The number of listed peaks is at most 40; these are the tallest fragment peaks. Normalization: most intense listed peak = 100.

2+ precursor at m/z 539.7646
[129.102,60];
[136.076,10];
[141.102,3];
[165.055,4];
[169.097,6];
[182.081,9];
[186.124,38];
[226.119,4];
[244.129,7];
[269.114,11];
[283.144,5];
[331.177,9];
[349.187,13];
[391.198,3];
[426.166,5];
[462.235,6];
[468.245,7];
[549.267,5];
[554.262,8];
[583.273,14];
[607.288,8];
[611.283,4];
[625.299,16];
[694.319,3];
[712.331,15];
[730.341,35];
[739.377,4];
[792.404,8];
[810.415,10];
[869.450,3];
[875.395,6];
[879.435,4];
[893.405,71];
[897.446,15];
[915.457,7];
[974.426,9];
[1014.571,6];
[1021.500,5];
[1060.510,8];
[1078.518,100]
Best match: GKYFDKASY
How sure: almost certain
PTMs: none
Calculated mass: 1077.5131 Da
Error: +1.4 ppm
Bonds covered: 8 of 8
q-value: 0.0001
Species: Homo sapiens
Observed mass: 1077.515 Da
Order taken from the database: none
Peaks accounted for: immonium Y (136.076), b2-17 (169.097), y1 (182.081), b2 (186.124), DK internal (244.129), y2 (269.114), b3-18 (331.177), b3 (349.187), FDK internal (391.198), YFD internal (426.166), FDKA internal (462.235), y4 (468.245), KYFD internal (554.262), y5 (583.273), b5 (611.283), y6-18 (712.331), y6 (730.341), b6 (739.377), b7-18 (792.404), b7 (810.415), a8 (869.450), y7-18 (875.395), b8-18 (879.435), y7 (893.405), b8 (897.446), y8 (1021.500), p (1078.518)

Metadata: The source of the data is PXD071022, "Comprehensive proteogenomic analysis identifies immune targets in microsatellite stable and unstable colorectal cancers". Organism of origin: Homo sapiens. Recorded for this sample: material: primary tumor tissue (colon); clinical group: colorectal adenocarcinoma; extract: HLA class I peptides (W6/32 immunoprecipitation). No digest: the peptides were measured without adding a protease. Spectrometer: Orbitrap Ascend.